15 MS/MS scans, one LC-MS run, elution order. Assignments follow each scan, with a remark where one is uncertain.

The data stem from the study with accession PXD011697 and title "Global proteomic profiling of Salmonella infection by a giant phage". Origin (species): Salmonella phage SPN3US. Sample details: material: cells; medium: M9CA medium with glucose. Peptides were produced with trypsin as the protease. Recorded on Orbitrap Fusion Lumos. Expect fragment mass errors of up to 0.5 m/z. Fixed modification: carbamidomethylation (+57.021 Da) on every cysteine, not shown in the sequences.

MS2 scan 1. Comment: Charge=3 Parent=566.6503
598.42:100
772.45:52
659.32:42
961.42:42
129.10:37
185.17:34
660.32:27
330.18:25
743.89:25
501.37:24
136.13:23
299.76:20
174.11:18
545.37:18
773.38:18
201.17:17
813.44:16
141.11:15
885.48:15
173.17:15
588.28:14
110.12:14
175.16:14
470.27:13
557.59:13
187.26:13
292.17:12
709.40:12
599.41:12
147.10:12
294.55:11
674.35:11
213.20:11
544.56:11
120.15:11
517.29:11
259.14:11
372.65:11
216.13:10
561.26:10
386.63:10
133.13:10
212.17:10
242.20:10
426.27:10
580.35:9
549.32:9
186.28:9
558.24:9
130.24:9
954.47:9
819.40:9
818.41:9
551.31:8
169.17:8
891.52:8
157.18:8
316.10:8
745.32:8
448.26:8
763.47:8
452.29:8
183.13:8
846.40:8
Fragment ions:
mz,ion
110.12,imm H
129.10,y_1-H2O
141.11,b_2
147.10,y_1
174.11,y_3++
212.17,b_3
242.20,y_2-H2O
259.14,b_6++
299.76,y_6++
330.18,y_3-NH3 or b_8++
386.63,b_9++
501.37,y_5
517.29,b_6
580.35,y_6-H2O
588.28,b_7
598.42,y_6
659.32,b_8
709.40,y_7-NH3
743.89,y_15++
772.45,b_9
773.38,b_9 13C
813.44,y_8
885.48,b_10
Hits:
1) [+26.0157]-GGAPAHAALLSQPPGSLK: 0.80
Measured neutral mass: 1696.929 Da

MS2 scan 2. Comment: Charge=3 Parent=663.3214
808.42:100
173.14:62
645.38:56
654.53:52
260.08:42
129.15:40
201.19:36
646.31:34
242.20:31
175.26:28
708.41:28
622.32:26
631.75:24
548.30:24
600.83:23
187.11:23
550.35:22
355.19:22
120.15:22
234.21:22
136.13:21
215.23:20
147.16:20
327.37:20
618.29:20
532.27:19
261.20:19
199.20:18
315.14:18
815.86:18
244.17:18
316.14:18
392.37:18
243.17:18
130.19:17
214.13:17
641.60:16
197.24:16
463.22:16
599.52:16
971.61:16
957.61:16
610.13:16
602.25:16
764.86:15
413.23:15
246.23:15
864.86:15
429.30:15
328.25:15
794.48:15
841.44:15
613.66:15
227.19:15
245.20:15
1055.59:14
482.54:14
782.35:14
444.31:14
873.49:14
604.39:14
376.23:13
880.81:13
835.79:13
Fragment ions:
mz,ion
129.15,y_1-H2O
136.13,imm Y
147.16,y_1
173.14,b_2
234.21,y_2
242.20,b_3-H2O
260.08,b_3
355.19,b_4-H2O
392.37,y_4
550.35,y_10++
600.83,y_11++
622.32,y_6
708.41,y_13++
764.86,y_14++
794.48,y_8
808.42,y_15++
Hits:
1) DGSISINTTK[+14.0157]YTADDGTSK: 0.85
Measured neutral mass: 1986.942 Da

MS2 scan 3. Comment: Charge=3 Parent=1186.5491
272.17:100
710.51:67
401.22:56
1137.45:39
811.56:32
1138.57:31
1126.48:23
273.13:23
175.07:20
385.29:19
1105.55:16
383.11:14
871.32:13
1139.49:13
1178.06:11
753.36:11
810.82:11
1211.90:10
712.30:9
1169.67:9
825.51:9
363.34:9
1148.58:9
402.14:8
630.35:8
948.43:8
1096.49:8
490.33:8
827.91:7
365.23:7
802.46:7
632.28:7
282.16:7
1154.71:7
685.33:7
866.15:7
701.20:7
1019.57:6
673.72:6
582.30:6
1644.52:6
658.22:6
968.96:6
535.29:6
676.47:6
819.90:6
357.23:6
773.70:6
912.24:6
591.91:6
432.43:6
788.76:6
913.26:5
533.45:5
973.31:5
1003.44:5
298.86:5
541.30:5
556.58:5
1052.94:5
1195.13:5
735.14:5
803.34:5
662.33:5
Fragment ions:
mz,ion
175.07,y_1
272.17,y_2
357.23,a_3
383.11,y_3-H2O
385.29,b_3
401.22,y_3
402.14,y_3 13C
632.28,b_6-H2O
710.51,y_13++
712.30,y_6
810.82,b_15++
811.56,y_15++
948.43,y_8-NH3
968.96,b_18++
1003.44,b_19-H2O++
1019.57,y_9-NH3
1105.55,y_21++
1137.45,b_10
1138.57,b_10 13C
Hits:
1) EVRPPAGWEDPNGTNNSDSN[+0.9840]GTPQAPRPVDEPR: 0.85
Measured neutral mass: 3556.625 Da

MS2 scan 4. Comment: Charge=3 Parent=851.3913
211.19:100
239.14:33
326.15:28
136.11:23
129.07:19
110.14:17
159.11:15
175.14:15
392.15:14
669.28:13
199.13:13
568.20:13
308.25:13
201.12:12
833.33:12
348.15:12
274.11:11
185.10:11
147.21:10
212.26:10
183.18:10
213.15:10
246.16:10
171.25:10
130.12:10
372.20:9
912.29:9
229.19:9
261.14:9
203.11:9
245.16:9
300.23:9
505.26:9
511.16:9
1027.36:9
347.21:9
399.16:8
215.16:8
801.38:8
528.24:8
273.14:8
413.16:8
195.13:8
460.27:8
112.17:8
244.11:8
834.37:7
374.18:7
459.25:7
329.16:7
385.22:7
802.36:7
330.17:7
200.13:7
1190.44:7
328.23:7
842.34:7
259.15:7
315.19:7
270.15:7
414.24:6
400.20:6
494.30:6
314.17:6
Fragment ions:
mz,ion
136.11,imm Y
175.14,y_1
229.19,y_2-NH3
239.14,y_4++
246.16,y_2
459.25,y_4-H2O
460.27,y_4-NH3
511.16,a_4
833.33,y_8
834.37,y_8 13C
1027.36,b_9
Hits:
1) YFPMGGLTCRDEYKAVADACAR with an M+1 precursor: 0.45
2) SADAKSHHNPDAGWSATDADSVRR with an M+1 precursor: 0.10
Different peptides fit this precursor.
Measured neutral mass: 2551.152 Da (M+1 peak)

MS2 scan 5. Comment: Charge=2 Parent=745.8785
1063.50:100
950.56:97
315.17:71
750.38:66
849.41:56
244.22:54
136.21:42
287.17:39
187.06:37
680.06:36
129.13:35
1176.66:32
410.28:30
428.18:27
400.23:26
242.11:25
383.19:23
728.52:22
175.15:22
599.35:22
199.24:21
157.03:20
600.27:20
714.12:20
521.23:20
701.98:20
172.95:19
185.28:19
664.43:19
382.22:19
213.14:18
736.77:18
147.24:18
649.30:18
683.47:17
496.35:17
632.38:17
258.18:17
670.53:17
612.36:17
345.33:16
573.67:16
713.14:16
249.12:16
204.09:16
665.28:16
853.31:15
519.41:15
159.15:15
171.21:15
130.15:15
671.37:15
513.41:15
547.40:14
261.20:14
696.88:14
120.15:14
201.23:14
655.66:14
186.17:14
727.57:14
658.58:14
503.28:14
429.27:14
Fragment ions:
mz,ion
129.13,y_1-H2O
136.21,imm Y
147.24,y_1
159.15,a_2
187.06,b_2
204.09,y_2
244.22,b_3
287.17,a_4
315.17,b_4
400.23,a_5
410.28,b_5-H2O
428.18,b_5
503.28,y_5-H2O
513.41,a_6
521.23,y_5
649.30,y_6
736.77,p-H2O++
750.38,y_7
849.41,y_8
950.56,y_9
1063.50,y_10
1176.66,y_11
Hits:
1) GEGAILTVTQN[-17.0265]GYGK: 0.65
Measured neutral mass: 1489.742 Da

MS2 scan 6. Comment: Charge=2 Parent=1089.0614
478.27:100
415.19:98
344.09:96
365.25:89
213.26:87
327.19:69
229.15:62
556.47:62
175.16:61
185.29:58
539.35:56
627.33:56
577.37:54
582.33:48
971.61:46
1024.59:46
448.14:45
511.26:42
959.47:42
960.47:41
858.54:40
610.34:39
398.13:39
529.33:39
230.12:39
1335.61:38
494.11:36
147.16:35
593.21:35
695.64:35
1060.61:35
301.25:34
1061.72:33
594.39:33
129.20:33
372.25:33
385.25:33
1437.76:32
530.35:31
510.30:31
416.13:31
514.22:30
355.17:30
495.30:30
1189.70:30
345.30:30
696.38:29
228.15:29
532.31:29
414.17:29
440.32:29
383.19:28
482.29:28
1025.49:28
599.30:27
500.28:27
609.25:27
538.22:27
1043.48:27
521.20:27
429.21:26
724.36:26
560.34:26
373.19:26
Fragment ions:
mz,ion
129.20,y_1-H2O
147.16,y_1
185.29,a_2
213.26,b_2
327.19,b_3
365.25,y_3
478.27,y_4
538.22,b_5-H2O
560.34,y_5-NH3
577.37,y_5
599.30,a_6
609.25,b_6-H2O
610.34,b_6-NH3
627.33,b_6
696.38,y_6-H2O
858.54,y_8
959.47,y_9
1043.48,y_10-NH3
1060.61,y_10
1189.70,a_11
1335.61,y_12
Hits:
1) VLNNDAITFQTTSGHVISMK with an M+1 precursor: 0.98
Protein match: YomR (SPN3US_0168, G5DER1) | Residues: 262-281 | Organism: Salmonella phage | Measured neutral mass: 2176.108 Da (M+1 peak)

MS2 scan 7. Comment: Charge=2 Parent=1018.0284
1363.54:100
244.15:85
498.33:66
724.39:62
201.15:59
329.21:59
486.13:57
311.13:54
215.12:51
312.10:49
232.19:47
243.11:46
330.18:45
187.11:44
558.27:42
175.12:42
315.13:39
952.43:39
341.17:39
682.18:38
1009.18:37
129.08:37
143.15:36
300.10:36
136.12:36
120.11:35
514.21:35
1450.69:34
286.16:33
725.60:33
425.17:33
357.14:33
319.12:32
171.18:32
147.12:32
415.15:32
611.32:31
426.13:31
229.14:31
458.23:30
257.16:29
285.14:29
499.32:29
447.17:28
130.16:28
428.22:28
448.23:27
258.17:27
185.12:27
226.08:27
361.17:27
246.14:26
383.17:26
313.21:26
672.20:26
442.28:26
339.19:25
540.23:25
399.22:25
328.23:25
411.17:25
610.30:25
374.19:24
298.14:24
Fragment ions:
mz,ion
175.12,y_1
187.11,b_2
226.08,b_3-H2O
232.19,y_2
244.15,b_3
339.19,b_4-H2O
357.14,b_4
361.17,y_3
486.13,b_5
498.33,y_4
499.32,y_4 13C
611.32,y_5
672.20,b_7
724.39,y_6
952.43,y_8
1009.18,p-H2O++
1363.54,y_13
1450.69,y_14
Hits:
1) AN[+0.9840]GLEVSPTGGVLDLIHEGR: 0.95
Protein match: UvsX protein (SPN3US_0216, G5DEV9) | Residues: 102-121 | Organism: Salmonella phage | Measured neutral mass: 2034.042 Da

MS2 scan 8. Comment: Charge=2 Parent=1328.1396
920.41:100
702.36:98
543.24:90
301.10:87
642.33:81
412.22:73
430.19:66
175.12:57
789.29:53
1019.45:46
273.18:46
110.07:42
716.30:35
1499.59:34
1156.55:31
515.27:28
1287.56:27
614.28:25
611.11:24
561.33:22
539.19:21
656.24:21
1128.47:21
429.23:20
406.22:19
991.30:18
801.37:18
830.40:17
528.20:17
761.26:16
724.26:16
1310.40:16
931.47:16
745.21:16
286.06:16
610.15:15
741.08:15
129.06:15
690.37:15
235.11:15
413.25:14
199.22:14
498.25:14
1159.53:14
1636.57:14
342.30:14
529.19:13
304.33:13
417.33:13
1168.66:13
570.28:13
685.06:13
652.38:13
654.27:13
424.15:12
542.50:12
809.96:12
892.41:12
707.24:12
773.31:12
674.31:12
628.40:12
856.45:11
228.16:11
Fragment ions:
mz,ion
175.12,y_1
273.18,a_2
286.06,y_2-H2O
301.10,b_2
304.33,y_2
412.22,b_3-H2O
413.25,b_3-H2O 13C
417.33,y_3
430.19,b_3
515.27,a_4
543.24,b_4
614.28,a_5
642.33,b_5
702.36,y_6
789.29,b_6
801.37,y_7
809.96,y_14-H2O++
892.41,a_7
920.41,b_7
1019.45,b_8
1128.47,a_9
1156.55,b_9
1159.53,y_10
1287.56,y_11
1499.59,y_13
Hits:
1) HYEIVFMVHPDQSE[+14.0157]QVPGMIER: 0.85
Measured neutral mass: 2654.265 Da

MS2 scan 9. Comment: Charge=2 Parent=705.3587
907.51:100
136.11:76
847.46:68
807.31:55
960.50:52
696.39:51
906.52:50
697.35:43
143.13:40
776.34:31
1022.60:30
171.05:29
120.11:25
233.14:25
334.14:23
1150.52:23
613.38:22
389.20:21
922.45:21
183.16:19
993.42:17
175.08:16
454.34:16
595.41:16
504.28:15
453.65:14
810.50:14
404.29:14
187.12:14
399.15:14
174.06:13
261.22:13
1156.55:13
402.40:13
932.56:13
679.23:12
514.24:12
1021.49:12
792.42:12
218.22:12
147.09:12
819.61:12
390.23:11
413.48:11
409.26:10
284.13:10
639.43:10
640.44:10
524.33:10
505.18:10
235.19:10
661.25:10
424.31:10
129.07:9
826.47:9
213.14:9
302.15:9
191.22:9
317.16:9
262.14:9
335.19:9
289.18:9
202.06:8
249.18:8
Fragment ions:
mz,ion
136.11,imm Y
143.13,a_2
171.05,b_2
175.08,y_1
389.20,b_3 or y_3
504.28,b_4
639.43,y_5
792.42,y_7-NH3
906.52,y_8
1021.49,y_9 or b_9
Hits:
1) GLW[+31.9898]DPIGSYTIR: 0.90
Protein match: DNA-directed RNA polymerase (SPN3US_0034, G5DEC7) | Residues: 424-435 | Organism: Salmonella phage | Measured neutral mass: 1408.703 Da

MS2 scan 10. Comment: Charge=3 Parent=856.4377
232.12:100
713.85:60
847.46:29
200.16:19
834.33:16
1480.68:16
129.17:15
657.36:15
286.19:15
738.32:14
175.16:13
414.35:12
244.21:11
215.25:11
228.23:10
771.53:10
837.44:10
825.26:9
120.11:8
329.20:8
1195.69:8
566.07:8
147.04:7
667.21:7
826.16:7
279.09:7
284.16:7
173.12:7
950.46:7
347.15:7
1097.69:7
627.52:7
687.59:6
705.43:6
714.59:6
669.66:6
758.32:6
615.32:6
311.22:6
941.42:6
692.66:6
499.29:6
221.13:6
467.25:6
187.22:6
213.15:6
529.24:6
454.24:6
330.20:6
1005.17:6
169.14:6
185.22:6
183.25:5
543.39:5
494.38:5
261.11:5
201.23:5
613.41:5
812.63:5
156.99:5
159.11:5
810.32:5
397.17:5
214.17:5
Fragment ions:
mz,ion
120.11,imm F
175.16,y_1
200.16,a_2
228.23,b_2
311.22,b_3-H2O
329.20,b_3
566.07,y_4
667.21,y_5
738.32,y_6
758.32,b_7-H2O
837.44,y_7
950.46,y_8
1097.69,y_9
1480.68,y_13
Hits:
1) NLTFN[+0.9840]GKPVDPNATFLVATNNYR: 0.80
2) NLTFNGKPVDPN[+0.9840]ATFLVATNNYR: 0.05
Measured neutral mass: 2566.291 Da

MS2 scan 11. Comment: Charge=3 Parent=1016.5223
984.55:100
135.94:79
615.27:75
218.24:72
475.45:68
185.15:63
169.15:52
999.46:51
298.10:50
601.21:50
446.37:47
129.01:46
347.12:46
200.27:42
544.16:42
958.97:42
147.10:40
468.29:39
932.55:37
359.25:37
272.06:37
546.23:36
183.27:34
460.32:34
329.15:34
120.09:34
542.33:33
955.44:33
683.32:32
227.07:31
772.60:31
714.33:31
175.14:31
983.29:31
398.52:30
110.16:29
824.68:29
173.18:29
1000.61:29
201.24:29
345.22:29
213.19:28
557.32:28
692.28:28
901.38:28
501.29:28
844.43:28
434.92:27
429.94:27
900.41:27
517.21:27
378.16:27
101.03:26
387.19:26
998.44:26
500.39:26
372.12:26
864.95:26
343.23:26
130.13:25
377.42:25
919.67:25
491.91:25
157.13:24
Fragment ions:
mz,ion
110.16,b_2++
120.09,imm F
157.13,y_1-H2O
175.14,y_1
517.21,b_10++
601.21,y_5
692.28,b_7
714.33,y_6
844.43,y_16++
901.38,y_17++
Hits:
1) FAGTDAERLADVNSLASLTSPDTIVMPVR with an M+1 precursor: 0.30
2) FAGTDAERLADVN[+0.9840]SLASLTSPDTIVMPVR: 0.10
The 1 Da shift has two readings: isotope or deamidation.
Measured neutral mass: 3046.545 Da (M+1 peak)

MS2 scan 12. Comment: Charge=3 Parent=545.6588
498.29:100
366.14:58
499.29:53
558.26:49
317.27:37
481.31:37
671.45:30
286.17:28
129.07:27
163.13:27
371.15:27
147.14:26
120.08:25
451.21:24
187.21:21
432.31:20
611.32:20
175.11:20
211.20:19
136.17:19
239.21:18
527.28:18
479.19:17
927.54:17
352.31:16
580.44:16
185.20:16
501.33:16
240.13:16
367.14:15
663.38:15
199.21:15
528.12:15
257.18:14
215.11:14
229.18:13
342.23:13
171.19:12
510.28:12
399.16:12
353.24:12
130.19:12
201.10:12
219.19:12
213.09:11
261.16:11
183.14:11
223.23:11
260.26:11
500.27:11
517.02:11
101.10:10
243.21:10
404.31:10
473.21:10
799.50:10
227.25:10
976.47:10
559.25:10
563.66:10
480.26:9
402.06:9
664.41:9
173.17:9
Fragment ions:
mz,ion
175.11,y_1
211.20,a_2
239.21,b_2
257.18,y_2-NH3
352.31,b_3
481.31,b_4
501.33,y_5
558.26,y_6
559.25,y_6 13C
580.44,b_5
671.45,y_7
799.50,y_8
927.54,y_9
Hits:
1) [+26.0157]-LVLEVQQQLGGGIVR: 0.90
Measured neutral mass: 1633.955 Da

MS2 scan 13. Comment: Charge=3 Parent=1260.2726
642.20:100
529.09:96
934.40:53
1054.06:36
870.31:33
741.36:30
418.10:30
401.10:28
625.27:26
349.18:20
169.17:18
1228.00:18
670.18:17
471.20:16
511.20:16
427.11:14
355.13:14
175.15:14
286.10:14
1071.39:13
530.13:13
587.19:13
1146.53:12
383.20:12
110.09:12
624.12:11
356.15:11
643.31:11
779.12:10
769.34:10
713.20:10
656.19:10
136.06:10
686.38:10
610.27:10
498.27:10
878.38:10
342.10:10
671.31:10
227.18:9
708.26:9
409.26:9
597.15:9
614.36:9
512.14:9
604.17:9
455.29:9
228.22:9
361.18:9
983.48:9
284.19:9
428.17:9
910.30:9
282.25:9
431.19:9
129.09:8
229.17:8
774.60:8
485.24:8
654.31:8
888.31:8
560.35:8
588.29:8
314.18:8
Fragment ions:
mz,ion
110.09,imm H
175.15,y_1
286.10,b_3
355.13,y_3-H2O or y_6++
401.10,b_4
511.20,b_5-H2O
529.09,b_5
530.13,b_5 13C
642.20,b_6
643.31,b_6 13C
708.26,y_6
741.36,b_7
870.31,b_8
934.40,y_8
983.48,b_9
1054.06,y_17++
1071.39,y_9
1228.00,y_20++
Hits:
1) [+26.0157]-SGDDQLVEIIEVPNHPWFVACQFHPEFTSTPR: 0.40
Measured neutral mass: 3777.796 Da

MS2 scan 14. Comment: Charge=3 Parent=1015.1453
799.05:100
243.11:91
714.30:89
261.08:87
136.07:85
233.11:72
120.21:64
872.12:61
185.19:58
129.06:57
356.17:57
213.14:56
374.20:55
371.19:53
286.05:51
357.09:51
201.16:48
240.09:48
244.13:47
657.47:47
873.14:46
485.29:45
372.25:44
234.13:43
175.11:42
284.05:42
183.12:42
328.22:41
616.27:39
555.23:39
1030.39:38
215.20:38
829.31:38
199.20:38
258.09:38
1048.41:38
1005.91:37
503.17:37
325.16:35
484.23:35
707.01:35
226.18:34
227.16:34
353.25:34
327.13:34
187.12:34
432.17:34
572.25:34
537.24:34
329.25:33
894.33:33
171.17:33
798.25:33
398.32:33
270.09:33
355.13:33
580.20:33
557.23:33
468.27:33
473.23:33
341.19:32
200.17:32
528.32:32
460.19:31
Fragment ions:
mz,ion
136.07,imm Y
233.11,a_2
261.08,b_2
371.19,y_3
374.20,b_3
484.23,y_4
503.17,b_4
555.23,y_5
829.31,y_15++
Hits:
1) EMLEYCNSTGLSLSGMVMQNELALHSK with an M+1 precursor: 0.90
Measured neutral mass: 3042.414 Da (M+1 peak)

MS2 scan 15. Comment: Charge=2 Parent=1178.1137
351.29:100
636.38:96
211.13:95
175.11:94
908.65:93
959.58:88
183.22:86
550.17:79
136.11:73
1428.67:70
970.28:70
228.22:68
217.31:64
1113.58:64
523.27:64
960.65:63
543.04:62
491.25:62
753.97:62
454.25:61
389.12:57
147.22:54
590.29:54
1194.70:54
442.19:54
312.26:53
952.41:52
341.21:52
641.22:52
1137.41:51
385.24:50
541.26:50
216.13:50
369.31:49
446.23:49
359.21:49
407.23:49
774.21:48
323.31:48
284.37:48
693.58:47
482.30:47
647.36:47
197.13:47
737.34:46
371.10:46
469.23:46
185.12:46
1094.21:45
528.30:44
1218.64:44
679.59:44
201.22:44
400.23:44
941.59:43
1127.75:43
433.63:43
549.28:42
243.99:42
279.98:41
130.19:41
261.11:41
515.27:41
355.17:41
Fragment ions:
mz,ion
136.11,imm Y
147.22,y_1
228.22,y_2-H2O
359.21,y_3
371.10,b_4
541.26,b_6
908.65,y_7
1218.64,y_9
1428.67,y_11
Hits:
1) VSSPIGTITAPLYFSW[+31.9898]DELVK: 0.25
Measured neutral mass: 2354.213 Da